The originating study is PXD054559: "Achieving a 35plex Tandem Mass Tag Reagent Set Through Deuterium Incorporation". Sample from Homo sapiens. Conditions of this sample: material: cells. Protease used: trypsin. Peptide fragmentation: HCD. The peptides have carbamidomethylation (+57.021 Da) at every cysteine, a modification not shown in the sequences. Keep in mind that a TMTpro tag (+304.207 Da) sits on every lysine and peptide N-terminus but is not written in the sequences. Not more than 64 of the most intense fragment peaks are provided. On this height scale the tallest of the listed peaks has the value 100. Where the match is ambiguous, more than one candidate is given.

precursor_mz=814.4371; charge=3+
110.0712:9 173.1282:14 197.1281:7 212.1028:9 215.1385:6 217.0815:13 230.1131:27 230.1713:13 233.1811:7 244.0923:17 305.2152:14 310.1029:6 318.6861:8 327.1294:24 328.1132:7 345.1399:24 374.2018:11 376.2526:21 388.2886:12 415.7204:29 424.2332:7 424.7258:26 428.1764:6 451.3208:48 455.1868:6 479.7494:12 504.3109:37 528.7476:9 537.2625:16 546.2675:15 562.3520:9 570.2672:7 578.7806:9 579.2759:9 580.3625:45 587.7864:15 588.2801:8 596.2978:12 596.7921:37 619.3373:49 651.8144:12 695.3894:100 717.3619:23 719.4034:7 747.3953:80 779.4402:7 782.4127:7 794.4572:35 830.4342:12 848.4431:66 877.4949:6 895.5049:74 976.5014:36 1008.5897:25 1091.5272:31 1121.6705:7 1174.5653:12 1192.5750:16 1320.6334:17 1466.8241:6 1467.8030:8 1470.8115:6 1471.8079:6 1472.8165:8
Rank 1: AQDQTQDTQLITVDEK - 0.99
Modified residues: only the fixed ones | Elemental formula: C91[13C]14H175N23[15N]4O38 | Bond coverage: 15 of 15 | Observed mass: 2440.289 Da | Termini: one end was not made by the enzyme | Residues whose order the peaks leave open: none
Annotation:
y3 695.3894
b4 747.3953
y5 895.5049
b5 848.4431
b3 619.3373
y1 451.3208
y2 580.3625
b2 504.3109
b6 976.5014
y4 794.4572
b7 1091.5272
internal QT 230.1131
y6 1008.5897
internal DQT 345.1399
internal DQT-H2O 327.1294
b1 376.2526
internal QD 244.0923
b9 1320.6334
b8 1192.5750
intact tag 305.2152
internal DT 217.0815
b5-H2O 830.4342
b8-H2O 1174.5653
y2-H2O 562.3520
internal QT-H2O 212.1028
internal IT-H2O 197.1281
y7 1121.6705
a4 719.4034
y5-H2O 877.4949
internal IT 215.1385